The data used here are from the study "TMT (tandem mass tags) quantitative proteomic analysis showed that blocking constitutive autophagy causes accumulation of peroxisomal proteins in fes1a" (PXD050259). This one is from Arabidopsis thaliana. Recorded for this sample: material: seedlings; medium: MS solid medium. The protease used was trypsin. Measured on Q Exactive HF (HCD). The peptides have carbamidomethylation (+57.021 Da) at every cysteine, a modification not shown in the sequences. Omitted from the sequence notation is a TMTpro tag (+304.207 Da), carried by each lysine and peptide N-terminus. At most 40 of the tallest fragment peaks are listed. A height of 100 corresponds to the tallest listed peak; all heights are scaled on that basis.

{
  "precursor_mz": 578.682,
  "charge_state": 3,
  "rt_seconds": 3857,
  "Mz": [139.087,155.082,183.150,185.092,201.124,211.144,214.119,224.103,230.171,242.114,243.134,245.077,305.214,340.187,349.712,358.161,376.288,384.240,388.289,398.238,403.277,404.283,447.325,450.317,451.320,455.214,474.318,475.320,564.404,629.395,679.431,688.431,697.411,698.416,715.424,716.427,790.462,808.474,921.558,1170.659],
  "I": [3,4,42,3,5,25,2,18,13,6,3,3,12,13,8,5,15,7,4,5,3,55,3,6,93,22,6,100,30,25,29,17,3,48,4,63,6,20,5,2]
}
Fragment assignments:
451.320,y1 +K
564.404,y2 +I
679.431,y3 +D
808.474,y4 +E
921.558,y5 +L
404.283,b1 +V
475.320,b2 +A
629.395,b4 +PG
716.427,b5 +S
790.462,y4-H2O
698.416,b5-H2O
376.288,a1
447.325,a2
688.431,a5
155.082,internal PG
183.150,internal PL-CO
185.092,internal SP
211.144,internal PL
224.103,internal PGS-H2O
242.114,internal PGS
243.134,internal LE
245.077,internal ED
340.187,internal PLE
358.161,internal LED
455.214,internal PLED
305.214,cleaved tag
Proposed peptide: VAPGSPLEDIK
Match probability: 99%
Mods: only the fixed ones; Chemical formula: C66[13C]14H134N14[15N]4O23; Calculated monoisotopic mass: 1733.0220 Da; Explained intensity: 90%; Species: Arabidopsis thaliana; Neutral mass: 1733.024 Da